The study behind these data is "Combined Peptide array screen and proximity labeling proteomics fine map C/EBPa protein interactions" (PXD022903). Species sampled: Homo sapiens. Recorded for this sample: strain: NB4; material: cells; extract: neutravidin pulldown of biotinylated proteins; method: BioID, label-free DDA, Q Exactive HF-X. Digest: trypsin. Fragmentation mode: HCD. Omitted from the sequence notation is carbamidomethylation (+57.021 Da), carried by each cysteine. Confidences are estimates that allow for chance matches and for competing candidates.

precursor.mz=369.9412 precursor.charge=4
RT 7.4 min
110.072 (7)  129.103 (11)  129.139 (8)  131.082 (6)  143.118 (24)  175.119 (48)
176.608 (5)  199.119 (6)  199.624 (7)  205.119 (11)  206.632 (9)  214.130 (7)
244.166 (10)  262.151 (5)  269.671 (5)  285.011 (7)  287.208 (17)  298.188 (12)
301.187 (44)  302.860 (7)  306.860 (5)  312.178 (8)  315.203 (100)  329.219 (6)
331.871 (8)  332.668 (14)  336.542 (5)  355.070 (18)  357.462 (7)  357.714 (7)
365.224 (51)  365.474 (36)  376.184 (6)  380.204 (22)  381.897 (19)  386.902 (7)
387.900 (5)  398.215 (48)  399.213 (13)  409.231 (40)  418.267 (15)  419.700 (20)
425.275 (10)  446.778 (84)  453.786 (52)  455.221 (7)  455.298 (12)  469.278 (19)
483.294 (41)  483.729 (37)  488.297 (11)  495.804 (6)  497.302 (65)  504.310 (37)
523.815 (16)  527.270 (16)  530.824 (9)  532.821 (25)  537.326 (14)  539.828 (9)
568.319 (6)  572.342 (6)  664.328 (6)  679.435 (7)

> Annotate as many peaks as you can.
y1 at 175.119, y2 at 262.151, y3 at 399.213, y4 at 527.270, y5 at 664.328, y5(2+) at 332.668, y6(2+) at 376.184, y7(2+) at 419.700, y8(2+) at 455.221, y9(2+) at 483.729, b2 at 214.130, b4 at 398.215, b6 at 568.319, b4-H2O at 380.204, immonium H at 110.072

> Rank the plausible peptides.
RGPSLGASSHQHSR
Reliability: 99%
Runners-up: n/a